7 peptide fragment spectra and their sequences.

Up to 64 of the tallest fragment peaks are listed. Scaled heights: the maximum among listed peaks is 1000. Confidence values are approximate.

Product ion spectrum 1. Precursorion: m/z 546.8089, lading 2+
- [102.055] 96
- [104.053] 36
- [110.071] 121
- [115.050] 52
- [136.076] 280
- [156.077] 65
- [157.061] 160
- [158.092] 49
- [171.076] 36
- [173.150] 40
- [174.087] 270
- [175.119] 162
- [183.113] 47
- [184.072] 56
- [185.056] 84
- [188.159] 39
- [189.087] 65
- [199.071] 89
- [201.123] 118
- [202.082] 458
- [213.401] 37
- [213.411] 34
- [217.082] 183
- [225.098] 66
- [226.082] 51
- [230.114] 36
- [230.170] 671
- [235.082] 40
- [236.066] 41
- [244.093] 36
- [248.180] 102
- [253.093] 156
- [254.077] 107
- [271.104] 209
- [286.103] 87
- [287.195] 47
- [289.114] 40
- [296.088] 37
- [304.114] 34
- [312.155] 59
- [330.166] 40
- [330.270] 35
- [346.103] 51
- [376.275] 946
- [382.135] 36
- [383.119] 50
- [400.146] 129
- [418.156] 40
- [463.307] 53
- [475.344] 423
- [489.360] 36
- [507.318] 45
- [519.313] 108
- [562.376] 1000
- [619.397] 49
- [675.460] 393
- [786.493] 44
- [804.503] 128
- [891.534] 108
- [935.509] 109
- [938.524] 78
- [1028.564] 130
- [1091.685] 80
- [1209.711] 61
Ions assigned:
562.376 y3
376.275 y1
230.170 cleaved tag
202.082 b2
475.344 y2
675.460 y4
174.087 a2
271.104 b3-H2O
217.082 int SE
400.146 b4-H2O
804.503 y5
201.123 int LS
891.534 y6
102.055 immonium E
199.071 int SE-H2O
286.103 int SSE-H2O
185.056 b2-NH3
189.087 int SE-CO
312.155 int SEL-H2O
184.072 b2-H2O
183.113 int LS-H2O
786.493 y5-H2O
289.114 b3
418.156 b4
330.166 int SEL
304.114 int SSE
Matches:
1) NSSELSVK(tmt) | 99%
Matched intensity: 68%; Cleavages seen: 6 of 7; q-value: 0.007; Taxon: Homo sapiens; Precursor neutral mass: 1091.603 Da

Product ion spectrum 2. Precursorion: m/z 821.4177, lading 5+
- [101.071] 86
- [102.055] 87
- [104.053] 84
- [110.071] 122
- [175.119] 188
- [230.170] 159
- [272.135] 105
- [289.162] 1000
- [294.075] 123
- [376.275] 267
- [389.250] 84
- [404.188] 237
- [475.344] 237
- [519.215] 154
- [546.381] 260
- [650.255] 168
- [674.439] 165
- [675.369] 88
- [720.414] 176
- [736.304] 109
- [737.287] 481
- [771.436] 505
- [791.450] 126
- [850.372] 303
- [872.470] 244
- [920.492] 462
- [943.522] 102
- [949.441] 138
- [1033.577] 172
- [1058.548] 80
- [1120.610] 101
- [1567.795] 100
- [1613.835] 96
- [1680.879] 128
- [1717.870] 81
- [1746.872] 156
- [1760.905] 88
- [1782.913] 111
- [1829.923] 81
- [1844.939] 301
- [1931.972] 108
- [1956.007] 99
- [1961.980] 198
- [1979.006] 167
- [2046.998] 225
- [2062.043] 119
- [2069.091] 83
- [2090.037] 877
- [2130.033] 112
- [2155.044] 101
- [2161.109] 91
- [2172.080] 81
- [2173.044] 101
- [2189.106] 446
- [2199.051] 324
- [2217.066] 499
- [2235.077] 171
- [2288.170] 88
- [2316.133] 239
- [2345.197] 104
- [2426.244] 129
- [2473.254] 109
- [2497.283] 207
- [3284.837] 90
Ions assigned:
2090.037 b13
771.436 y7
2189.106 b14
1961.980 b12
175.119 y1
230.170 cleaved tag
110.071 immonium H
2062.043 a13
2473.254 b17
2345.197 b16
943.522 y9
1613.835 b9
2161.109 a14
2288.170 b15
1760.905 b10
102.055 immonium E
101.071 immonium Q
389.250 y3
104.053 immonium M
2172.080 b14-NH3
1829.923 b11-H2O
1058.548 y10
Matches:
1) K(tmt)NHEEEMK(tmt)EFSNQVVGQVNVEMDATPGIDLTR | 85%
2) another sequence or form | 15%
Matched intensity: 31%; Cleavages seen: 13 of 31; Taxon: Homo sapiens; Precursor neutral mass: 4102.052 Da

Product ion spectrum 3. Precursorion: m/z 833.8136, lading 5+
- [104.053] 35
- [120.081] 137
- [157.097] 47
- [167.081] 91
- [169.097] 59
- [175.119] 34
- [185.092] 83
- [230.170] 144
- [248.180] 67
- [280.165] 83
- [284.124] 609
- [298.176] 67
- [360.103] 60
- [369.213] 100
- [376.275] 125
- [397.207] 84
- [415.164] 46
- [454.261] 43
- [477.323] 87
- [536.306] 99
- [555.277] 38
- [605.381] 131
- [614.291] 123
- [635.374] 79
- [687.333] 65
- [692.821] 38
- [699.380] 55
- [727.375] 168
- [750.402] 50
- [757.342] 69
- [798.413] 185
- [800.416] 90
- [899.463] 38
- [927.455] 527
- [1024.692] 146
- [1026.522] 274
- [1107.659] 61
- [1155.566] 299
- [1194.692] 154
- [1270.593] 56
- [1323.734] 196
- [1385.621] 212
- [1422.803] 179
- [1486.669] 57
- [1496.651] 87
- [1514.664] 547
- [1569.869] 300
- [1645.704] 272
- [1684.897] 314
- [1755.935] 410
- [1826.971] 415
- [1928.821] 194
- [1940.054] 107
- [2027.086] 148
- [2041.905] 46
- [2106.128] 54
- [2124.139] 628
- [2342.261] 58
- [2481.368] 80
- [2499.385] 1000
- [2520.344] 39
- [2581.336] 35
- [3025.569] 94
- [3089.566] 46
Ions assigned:
2124.139 y15
284.124 int PAD
1514.664 b11
927.455 b6
1826.971 y12
1755.935 y11
1684.897 y10
1569.869 y9
1155.566 b8
1026.522 b7
1645.704 b12
1385.621 b10
1323.734 y7
1928.821 b15
798.413 b5
1422.803 y8
727.375 b4
1194.692 y6
2027.086 y14
230.170 cleaved tag
120.081 immonium F
376.275 y1
614.291 b3
1940.054 y13
369.213 int PSLA
536.306 y2
167.081 int PS-H2O
1496.651 b11-H2O
397.207 int PADL
185.092 int PS
280.165 int LPS-H2O
635.374 y3
298.176 int LPS
1107.659 y5
360.103 int EN(deam)D
169.097 int PA
1486.669 a11
1270.593 b9
699.380 a4
2106.128 y15-H2O
750.402 y4
157.097 int PS-CO
415.164 int MPAD
2041.905 b16
454.261 b2
2520.344 y19
899.463 a6
555.277 int PSLAAD
104.053 immonium M
Matches:
1) (tmt)-SHC(cam)IAEVEN(deam)DEMPADLPSLAADFVESK(tmt)DVC(cam)K(tmt) | 99%
Matched intensity: 80%; Cleavages seen: 27 of 30; Taxon: Homo sapiens; Precursor neutral mass: 4164.032 Da

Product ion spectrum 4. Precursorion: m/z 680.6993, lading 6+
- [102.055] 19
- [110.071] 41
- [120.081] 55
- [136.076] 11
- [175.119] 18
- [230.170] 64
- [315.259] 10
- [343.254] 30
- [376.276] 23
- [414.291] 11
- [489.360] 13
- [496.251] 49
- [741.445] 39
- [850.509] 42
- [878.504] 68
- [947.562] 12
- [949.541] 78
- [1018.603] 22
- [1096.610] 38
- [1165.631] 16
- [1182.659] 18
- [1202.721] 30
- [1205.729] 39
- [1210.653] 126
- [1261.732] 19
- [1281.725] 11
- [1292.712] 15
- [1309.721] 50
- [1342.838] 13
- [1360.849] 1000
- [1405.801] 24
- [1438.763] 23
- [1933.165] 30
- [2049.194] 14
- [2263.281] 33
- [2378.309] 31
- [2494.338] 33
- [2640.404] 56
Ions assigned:
1210.653 b9
949.541 b7
878.504 b6
230.170 cleaved tag
2640.404 y20
120.081 immonium F
1309.721 b10
496.251 y4
850.509 a6
110.071 immonium H
741.445 b5
1096.610 b8
2263.281 y17
2378.309 y18
1933.165 y14
343.254 b1
1405.801 y11
1438.763 b11
102.055 immonium E
1182.659 a9
175.119 y1
1292.712 y10
1281.725 a10
136.076 immonium Y
315.259 a1
Matches:
1) (tmt)-ILNNGHAFNVEFDDSQDK(tmt)AVLK(tmt)GGPLDGTYR via the M+1 peak | 99%
Matched intensity: 44%; Cleavages seen: 15 of 30; Taxon: Homo sapiens; Precursor neutral mass: 4078.152 Da (M+1 peak)

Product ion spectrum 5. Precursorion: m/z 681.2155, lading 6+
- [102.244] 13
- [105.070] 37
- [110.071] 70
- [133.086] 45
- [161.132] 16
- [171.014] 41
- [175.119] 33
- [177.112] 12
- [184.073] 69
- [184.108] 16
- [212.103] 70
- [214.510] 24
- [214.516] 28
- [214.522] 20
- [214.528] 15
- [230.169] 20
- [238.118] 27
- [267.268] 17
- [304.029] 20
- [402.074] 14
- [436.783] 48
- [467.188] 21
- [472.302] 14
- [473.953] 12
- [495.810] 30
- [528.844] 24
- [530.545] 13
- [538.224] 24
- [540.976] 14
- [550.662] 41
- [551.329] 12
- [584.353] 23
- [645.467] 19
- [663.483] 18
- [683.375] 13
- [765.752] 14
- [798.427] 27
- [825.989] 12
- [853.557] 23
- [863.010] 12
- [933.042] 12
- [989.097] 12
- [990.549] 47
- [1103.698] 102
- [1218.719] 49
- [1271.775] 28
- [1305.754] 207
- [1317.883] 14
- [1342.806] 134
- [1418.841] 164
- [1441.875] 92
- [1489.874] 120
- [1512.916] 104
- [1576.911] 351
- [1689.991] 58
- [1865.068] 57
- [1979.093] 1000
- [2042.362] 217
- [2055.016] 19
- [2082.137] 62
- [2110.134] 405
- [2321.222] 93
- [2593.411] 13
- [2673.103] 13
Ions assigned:
1979.093 b15
2110.134 b16
1576.911 y12
1305.754 y9
1418.841 y10
1342.806 b9
1489.874 y11
1512.916 b11
1103.698 y7
2321.222 b18
1441.875 b10
110.071 immonium H
212.103 int PN
2082.137 a16
1689.991 y13
1218.719 y8
436.783 b4²⁺
550.662 b12³⁺
175.119 y1
495.810 y6²⁺
1271.775 b8
528.844 b6²⁺
853.557 y5
467.188 int HVDD
230.169 cleaved tag
184.108 int PN-CO
472.302 b5²⁺
Matches:
1) (tmt)-K(tmt)VADALTNAVAHVDDMPNALSALSDLHAHK(tmt)LR via the M+1 peak | 98%
Matched intensity: 77%; Cleavages seen: 21 of 31; Taxon: Homo sapiens; Precursor neutral mass: 4081.249 Da (M+1 peak)

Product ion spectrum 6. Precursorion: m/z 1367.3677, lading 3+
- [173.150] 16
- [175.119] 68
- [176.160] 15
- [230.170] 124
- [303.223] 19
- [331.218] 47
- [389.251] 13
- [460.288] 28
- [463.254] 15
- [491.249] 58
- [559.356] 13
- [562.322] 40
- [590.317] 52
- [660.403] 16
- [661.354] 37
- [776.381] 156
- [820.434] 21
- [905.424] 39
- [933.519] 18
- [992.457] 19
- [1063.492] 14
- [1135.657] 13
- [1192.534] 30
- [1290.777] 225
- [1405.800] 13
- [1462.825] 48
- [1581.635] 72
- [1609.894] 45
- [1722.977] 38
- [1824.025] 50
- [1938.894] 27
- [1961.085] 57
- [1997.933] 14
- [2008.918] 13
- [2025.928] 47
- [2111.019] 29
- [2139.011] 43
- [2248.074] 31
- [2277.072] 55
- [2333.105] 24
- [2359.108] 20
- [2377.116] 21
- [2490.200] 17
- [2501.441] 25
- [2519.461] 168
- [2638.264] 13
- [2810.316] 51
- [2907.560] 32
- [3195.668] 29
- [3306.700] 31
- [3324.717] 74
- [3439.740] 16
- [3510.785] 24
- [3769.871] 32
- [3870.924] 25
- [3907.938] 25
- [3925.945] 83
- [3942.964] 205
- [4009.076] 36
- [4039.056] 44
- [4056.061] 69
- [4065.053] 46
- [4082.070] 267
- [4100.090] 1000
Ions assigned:
1290.777 y9
776.381 b5
230.170 cleaved tag
1581.635 b12
175.119 y1
491.249 b2
1961.085 y15
590.317 b3
1824.025 y14
1462.825 y11
331.218 b1
2025.928 b14
1609.894 y12
2139.011 b15
562.322 a3
905.424 b6
1722.977 y13
661.354 b4
2907.560 y21
3306.700 y25-NH3
1192.534 b9
2111.019 a15
460.288 y4
1938.894 b13
2501.441 y18-NH3
3907.938 b29-NH3
2377.116 b17
820.434 y7
2359.108 b17-H2O
992.457 b7
303.223 a1
933.519 y8
2490.200 b18
660.403 y6
463.254 a2
1997.933 a14
1063.492 b8
389.251 y3
559.356 y5
1405.800 y10
Matches:
1) (tmt)-TC(cam)VADESAENC(cam)DK(tmt)SLHTLFGDK(tmt)LC(cam)TVATLR via the M+1 peak | 99%
Matched intensity: 42%; Cleavages seen: 26 of 29; Taxon: Homo sapiens; Precursor neutral mass: 4099.081 Da (M+1 peak)

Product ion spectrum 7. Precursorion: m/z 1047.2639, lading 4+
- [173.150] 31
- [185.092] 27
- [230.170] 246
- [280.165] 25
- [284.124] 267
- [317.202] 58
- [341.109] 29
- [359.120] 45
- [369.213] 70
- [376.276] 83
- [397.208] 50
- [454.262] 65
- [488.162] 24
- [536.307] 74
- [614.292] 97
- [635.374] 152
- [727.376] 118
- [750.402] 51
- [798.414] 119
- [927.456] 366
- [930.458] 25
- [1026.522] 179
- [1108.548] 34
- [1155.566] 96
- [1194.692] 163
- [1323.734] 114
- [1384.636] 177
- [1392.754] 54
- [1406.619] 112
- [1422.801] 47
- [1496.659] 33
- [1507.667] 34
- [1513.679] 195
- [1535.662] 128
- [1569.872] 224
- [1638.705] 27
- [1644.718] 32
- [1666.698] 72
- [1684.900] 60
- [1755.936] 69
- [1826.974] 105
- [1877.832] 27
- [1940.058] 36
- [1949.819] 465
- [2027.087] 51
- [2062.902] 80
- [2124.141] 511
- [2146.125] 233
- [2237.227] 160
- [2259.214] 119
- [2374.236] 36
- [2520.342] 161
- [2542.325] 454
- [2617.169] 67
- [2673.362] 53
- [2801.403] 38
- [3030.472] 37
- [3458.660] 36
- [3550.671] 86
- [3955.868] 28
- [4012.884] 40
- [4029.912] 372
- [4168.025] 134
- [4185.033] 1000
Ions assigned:
2124.141 y15
1949.819 b15
2542.325 y19
927.456 b6
230.170 cleaved tag
1569.872 y9
1513.679 b11
1026.522 b7
1384.636 b10
1194.692 y6
2237.227 y16
635.374 y3
798.414 b5
727.376 b4
1323.734 y7
1826.974 y12
614.292 b3
1155.566 b8
376.276 y1
2062.902 b16
536.307 y2
369.213 int PSLA
1755.936 y11
2617.169 b22
454.262 b2
1684.900 y10
317.202 b1
2673.362 y20
750.402 y4
2027.087 y14
1422.801 y8
359.120 int END
1940.058 y13
2374.236 y17
1644.718 b12
341.109 int END-H2O
185.092 int PS
488.162 int ENDE
Matches:
1) (tmt)-SHC(cam)IAEVENDEMPADLPSLAADFVESK(tmt)DVC(cam)K(tmt) with a sodium ion in place of a proton (+21.982 Da); the site is not settled | 90%
Taxon: Homo sapiens; Precursor neutral mass: 4185.026 Da

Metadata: The sample under study is from Homo sapiens. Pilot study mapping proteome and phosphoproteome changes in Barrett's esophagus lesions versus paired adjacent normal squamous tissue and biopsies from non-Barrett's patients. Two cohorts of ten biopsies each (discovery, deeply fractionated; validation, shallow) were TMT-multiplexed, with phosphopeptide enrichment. The protein sample was treated with trypsin for digestion. Recorded on Q Exactive HF-X. Fragment m/z values are singly charged equivalents where a charge could be assigned, and as recorded otherwise.